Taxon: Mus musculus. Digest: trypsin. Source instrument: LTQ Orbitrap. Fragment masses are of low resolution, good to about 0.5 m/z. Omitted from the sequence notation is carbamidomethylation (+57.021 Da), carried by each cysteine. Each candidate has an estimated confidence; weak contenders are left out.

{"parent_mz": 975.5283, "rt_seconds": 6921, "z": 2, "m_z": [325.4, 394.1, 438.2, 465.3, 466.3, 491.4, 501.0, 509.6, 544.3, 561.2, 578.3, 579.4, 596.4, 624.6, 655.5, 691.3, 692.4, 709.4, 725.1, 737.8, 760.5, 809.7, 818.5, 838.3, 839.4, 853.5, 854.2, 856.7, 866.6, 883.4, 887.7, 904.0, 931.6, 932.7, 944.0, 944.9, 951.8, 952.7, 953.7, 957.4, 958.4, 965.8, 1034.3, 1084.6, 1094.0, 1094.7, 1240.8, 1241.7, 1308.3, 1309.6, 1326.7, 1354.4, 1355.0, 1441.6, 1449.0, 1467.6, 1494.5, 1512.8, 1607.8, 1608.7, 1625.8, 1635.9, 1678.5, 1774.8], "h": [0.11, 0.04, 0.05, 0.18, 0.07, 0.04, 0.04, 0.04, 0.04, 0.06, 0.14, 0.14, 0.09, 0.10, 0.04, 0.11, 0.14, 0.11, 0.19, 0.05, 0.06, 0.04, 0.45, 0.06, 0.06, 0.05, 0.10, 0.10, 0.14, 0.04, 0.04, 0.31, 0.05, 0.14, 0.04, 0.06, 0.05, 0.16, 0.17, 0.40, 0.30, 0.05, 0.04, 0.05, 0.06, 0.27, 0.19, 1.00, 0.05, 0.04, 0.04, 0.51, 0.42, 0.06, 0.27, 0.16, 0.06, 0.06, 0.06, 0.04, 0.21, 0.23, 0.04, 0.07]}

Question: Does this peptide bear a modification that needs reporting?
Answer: Yes, specifically a heavy SILAC label on K18.

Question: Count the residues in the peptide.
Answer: 18 residues in total.

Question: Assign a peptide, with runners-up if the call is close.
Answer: ENAPAIIFIDEIDAIATK[+6.0201]
Confidence: 99%

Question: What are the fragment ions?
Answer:
  325.4 y(3)
  438.2 y(4)
  624.6 y(6)
  866.6 y(8)
  1094.7 y(10)
  1241.7 y(11)
  1354.4 y(12)
  1467.6 y(13)
  1635.9 y(15)
  818.5 y(15)(2+)
  854.2 y(16)(2+)
  596.4 b(6)
  709.4 b(7)
  856.7 b(8)
  1084.6 b(10)
  1326.7 b(12)
  1441.6 b(13)
  1512.8 b(14)
  1625.8 b(15)
  394.1 b(4)-H2O
  465.3 b(5)-H2O
  578.3 b(6)-H2O
  691.3 b(7)-H2O
  692.4 b(7)-NH3
  838.3 b(8)-H2O
  839.4 b(8)-NH3
  952.7 b(9)-NH3
  1309.6 b(12)-NH3
  1607.8 b(15)-H2O
  1608.7 b(15)-H2O M+1

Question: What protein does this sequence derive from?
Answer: 26S proteasome regulatory subunit 6B (Psmc4, P54775), residues 256 to 273.

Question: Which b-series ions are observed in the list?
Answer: b6, b7, b8, b10, b12, b13, b14 and b15.